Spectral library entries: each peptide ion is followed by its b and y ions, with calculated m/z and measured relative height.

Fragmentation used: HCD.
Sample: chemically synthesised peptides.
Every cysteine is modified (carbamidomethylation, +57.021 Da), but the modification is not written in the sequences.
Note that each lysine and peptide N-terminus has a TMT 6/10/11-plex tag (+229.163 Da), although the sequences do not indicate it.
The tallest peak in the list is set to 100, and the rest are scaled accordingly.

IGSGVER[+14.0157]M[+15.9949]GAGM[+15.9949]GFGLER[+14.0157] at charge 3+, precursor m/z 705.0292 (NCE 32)
BEGIN PEAKS
189.135 [100.0] (y1)
318.177 [5.0] (y2)
343.254 [35.0] (b1)
400.276 [6.0] (b2)
420.208 [2.0] (y7++)
431.261 [2.0] (y3)
448.718 [1.0] (y8++)
471.782 [22.0] (b7++)
487.308 [5.0] (b3)
488.283 [10.0] (y4)
544.329 [9.0] (b4)
573.811 [3.0] (b9++)
586.265 [3.0] (y11++)
609.329 [3.0] (b10++)
635.351 [7.0] (y5)
637.840 [3.0] (b11++)
643.398 [15.0] (b5)
671.324 [8.0] (y12++)
692.373 [17.0] (y6)
711.358 [2.0] (b12++)
739.868 [4.0] (b13++)
772.440 [18.0] (b6)
813.402 [2.0] (b14++)
813.890 [2.0] (y15++)
841.913 [7.0] (b15++)
885.917 [6.0] (y17++)
896.429 [6.0] (y8)
898.455 [6.0] (b16++)
962.977 [10.0] (b17++)
967.467 [2.0] (y9)
1024.488 [6.0] (y10)
1171.523 [1.0] (y11)
END PEAKS

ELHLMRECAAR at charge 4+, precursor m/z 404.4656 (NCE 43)
BEGIN PEAKS
175.119 [34.0] (y1)
246.156 [8.0] (y2)
305.182 [10.0] (b3++)
317.193 [9.0] (y3)
359.213 [100.0] (b1)
361.724 [3.0] (b4++)
381.687 [3.0] (y6++)
381.855 [2.0] (y9+++)
427.244 [1.0] (b5++)
447.208 [14.0] (y7++)
472.297 [35.0] (b2)
477.224 [9.0] (y4)
503.750 [16.0] (y8++)
572.279 [2.0] (y9++)
606.266 [9.0] (y5)
609.356 [7.0] (b3)
END PEAKS

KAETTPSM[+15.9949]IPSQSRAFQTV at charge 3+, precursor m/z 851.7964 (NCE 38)
BEGIN PEAKS
118.086 [4.0] (y1)
219.134 [10.0] (y2)
294.218 [6.0] (b1++)
329.736 [7.0] (b2++)
347.193 [1.0] (y3)
394.258 [43.0] (b3++)
444.781 [42.0] (b4++)
495.305 [77.0] (b5++)
543.832 [3.0] (b6++)
560.791 [5.0] (y10++)
587.348 [96.0] (b7++)
587.428 [9.0] (b1)
658.465 [3.0] (b2)
660.865 [26.0] (b8++)
717.407 [6.0] (b9++)
721.399 [4.0] (y6)
787.508 [11.0] (b3)
808.431 [6.0] (y7)
809.450 [2.0] (b11++)
888.555 [11.0] (b4)
936.490 [6.0] (y8)
989.603 [18.0] (b5)
1023.522 [13.0] (y9)
1120.575 [100.0] (y10)
1168.128 [3.0] (b17++)
1173.688 [6.0] (b7)
1233.659 [8.0] (y11)
1320.723 [2.0] (b8)
END PEAKS

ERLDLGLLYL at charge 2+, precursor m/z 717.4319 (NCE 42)
BEGIN PEAKS
132.102 [8.5] (y1)
295.165 [35.6] (y2)
359.213 [10.2] (b1)
428.758 [10.2] (b5++)
457.269 [100.0] (b6++)
513.811 [93.2] (b7++)
515.314 [8.5] (b2)
570.353 [35.6] (b8++)
628.398 [3.4] (b3)
651.885 [1.7] (b9++)
743.425 [37.3] (b4)
856.509 [6.8] (b5)
913.530 [52.5] (b6)
1026.615 [50.8] (b7)
1139.699 [15.3] (b8)
END PEAKS

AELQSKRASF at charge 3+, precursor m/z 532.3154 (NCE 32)
BEGIN PEAKS
166.086 [33.3] (y1)
253.118 [25.0] (y2)
301.207 [16.7] (b1)
419.261 [8.3] (y5++)
430.250 [91.7] (b2)
543.334 [66.7] (b3)
558.345 [50.0] (b6++)
583.348 [100.0] (y8++)
647.869 [58.3] (y9++)
671.393 [25.0] (b4)
END PEAKS

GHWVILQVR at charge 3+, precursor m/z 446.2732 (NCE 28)
BEGIN PEAKS
175.119 [8.0] (y1)
212.629 [7.0] (b2++)
274.187 [4.0] (y2)
287.192 [3.0] (b1)
305.669 [88.0] (b3++)
314.711 [3.0] (y5++)
355.203 [53.0] (b4++)
402.246 [20.0] (y3)
411.745 [15.0] (b5++)
424.251 [100.0] (b2)
457.285 [2.0] (y7++)
468.287 [3.0] (b6++)
515.330 [52.0] (y4)
532.316 [1.0] (b7++)
610.330 [18.0] (b3)
628.414 [98.0] (y5)
709.398 [10.0] (b4)
727.482 [29.0] (y6)
822.482 [2.0] (b5)
913.562 [2.0] (y7)
END PEAKS

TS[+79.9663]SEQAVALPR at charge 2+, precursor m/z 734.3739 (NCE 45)
BEGIN PEAKS
175.119 [100.0] (y1)
272.172 [84.0] (y2)
331.218 [50.0] (b1)
385.256 [19.0] (y3)
456.293 [19.0] (y4)
498.216 [4.0] (b2)
555.361 [15.0] (y5)
626.398 [10.0] (y6)
714.291 [8.0] (b4)
754.457 [24.0] (y7)
842.349 [13.0] (b5)
883.500 [8.0] (y8)
913.387 [7.0] (b6)
970.532 [15.0] (y9)
END PEAKS

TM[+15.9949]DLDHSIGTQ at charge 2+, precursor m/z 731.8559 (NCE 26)
BEGIN PEAKS
147.076 [13.0] (y1)
248.124 [8.0] (y2)
305.146 [9.0] (y3)
331.218 [2.0] (b1)
418.230 [13.0] (y4)
479.729 [28.0] (b6++)
505.262 [13.0] (y5)
523.245 [100.0] (b7++)
579.787 [41.0] (b8++)
593.280 [16.0] (b3)
608.297 [66.0] (b9++)
642.321 [11.0] (y6)
658.821 [43.0] (b10++)
706.364 [6.0] (b4)
821.391 [31.0] (b5)
870.432 [8.0] (y8)
958.450 [32.0] (b6)
1045.482 [27.0] (b7)
1158.566 [7.0] (b8)
1215.588 [5.0] (b9)
1316.635 [3.0] (b10)
END PEAKS

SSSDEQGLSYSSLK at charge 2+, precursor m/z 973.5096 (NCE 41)
BEGIN PEAKS
317.202 [30.0] (b1)
376.276 [57.0] (y1)
404.234 [17.0] (b2)
489.360 [19.0] (y2)
491.266 [13.0] (b3)
576.392 [22.0] (y3)
606.293 [100.0] (b4)
663.424 [20.0] (y4)
735.336 [34.0] (b5)
826.487 [10.0] (y5)
863.394 [23.0] (b6)
913.519 [14.0] (y6)
920.416 [39.0] (b7)
1026.603 [2.0] (y7)
1033.500 [14.0] (b8)
1083.625 [7.0] (y8)
1120.532 [10.0] (b9)
1283.595 [1.0] (b10)
1340.726 [1.0] (y10)
1370.627 [2.0] (b11)
1457.659 [1.0] (b12)
END PEAKS

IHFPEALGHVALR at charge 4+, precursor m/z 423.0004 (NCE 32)
BEGIN PEAKS
175.119 [14.0] (y1)
240.660 [23.0] (b2++)
288.203 [5.0] (y2)
298.187 [9.0] (y5++)
314.194 [5.0] (b3++)
326.698 [8.0] (y6++)
343.254 [43.0] (b1)
354.873 [19.0] (y10+++)
359.240 [33.0] (y3)
362.721 [2.0] (b4++)
383.240 [8.0] (y7++)
411.231 [3.0] (b9+++)
418.759 [13.0] (y8++)
427.242 [15.0] (b5++)
458.309 [34.0] (y4)
462.761 [16.0] (b6++)
480.313 [100.0] (b2)
483.280 [11.0] (y9++)
519.303 [2.0] (b7++)
531.806 [21.0] (y10++)
547.813 [7.0] (b8++)
595.367 [10.0] (y5)
627.382 [17.0] (b3)
652.389 [33.0] (y6)
765.473 [14.0] (y7)
836.510 [21.0] (y8)
924.514 [1.0] (b6)
965.553 [12.0] (y9)
1094.620 [2.0] (b8)
END PEAKS

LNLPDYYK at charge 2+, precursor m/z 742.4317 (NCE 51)
BEGIN PEAKS
343.254 [100.0] (b1)
376.276 [29.0] (y1)
457.297 [95.0] (b2)
539.339 [14.0] (y2)
570.381 [8.0] (b3)
702.402 [7.0] (y3)
782.461 [5.0] (b5)
817.429 [2.0] (y4)
914.482 [2.0] (y5)
END PEAKS